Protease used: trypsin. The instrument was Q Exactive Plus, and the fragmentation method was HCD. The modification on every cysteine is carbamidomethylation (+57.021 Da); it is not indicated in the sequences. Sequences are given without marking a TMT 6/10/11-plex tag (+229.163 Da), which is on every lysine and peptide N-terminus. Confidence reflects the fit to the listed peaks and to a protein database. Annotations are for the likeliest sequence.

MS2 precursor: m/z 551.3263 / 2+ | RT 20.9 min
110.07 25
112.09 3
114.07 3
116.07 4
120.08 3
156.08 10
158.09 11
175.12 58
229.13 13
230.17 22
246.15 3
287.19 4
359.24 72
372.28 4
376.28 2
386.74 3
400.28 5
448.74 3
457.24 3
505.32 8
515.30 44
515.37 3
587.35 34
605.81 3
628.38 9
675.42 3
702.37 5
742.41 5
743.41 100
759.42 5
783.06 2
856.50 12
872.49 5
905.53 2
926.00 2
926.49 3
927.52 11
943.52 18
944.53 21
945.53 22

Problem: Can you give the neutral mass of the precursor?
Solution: 1100.638 Da, calculated as (m/z − 1.00728) × 2.

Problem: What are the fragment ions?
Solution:
* 112.09 = R-NH3 immonium
* 158.09 = y1-NH3
* 175.12 = y1
* 229.13 = y2-NH3
* 230.17 = intact tag
* 246.15 = y2
* 287.19 = b1
* 359.24 = y3
* 372.28 = a2
* 400.28 = b2
* 457.24 = y4-NH3
* 515.30 = b3
* 587.35 = y5
* 628.38 = b4
* 702.37 = y6
* 743.41 = b5
* 856.50 = b6

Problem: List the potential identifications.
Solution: {"GIDLDIAR": 0.99}